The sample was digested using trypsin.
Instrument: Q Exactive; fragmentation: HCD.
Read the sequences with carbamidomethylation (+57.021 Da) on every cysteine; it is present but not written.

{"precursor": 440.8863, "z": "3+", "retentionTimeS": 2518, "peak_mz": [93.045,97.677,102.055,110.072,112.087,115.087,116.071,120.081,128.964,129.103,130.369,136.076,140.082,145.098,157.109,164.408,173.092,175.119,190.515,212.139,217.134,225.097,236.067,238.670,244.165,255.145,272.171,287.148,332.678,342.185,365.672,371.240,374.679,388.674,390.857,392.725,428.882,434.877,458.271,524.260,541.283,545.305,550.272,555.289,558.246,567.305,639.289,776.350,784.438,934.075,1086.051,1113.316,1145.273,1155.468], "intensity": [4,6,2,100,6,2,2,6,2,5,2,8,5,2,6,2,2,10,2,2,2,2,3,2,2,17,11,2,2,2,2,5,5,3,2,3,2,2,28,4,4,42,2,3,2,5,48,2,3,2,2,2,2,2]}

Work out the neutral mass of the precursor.
1319.637 Da, where the mass equals 3 times (m/z − 1.00728).

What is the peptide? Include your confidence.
{"RFYGDHSSVPR": "99%"}

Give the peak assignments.
110.072 -> imm(H), 112.087 -> imm(R-NH3), 120.081 -> imm(F), 136.076 -> imm(Y), 157.109 -> y1-H2O, 175.119 -> y1, 225.097 -> int. HS, 255.145 -> y2-NH3, 272.171 -> y2, 287.148 -> b2-NH3, 332.678 -> y6-H2O 2+, 371.240 -> y3, 388.674 -> b6 2+, 434.877 -> precursor-H2O 3+, 458.271 -> y4, 524.260 -> b4, 545.305 -> y5, 639.289 -> b5, 776.350 -> b6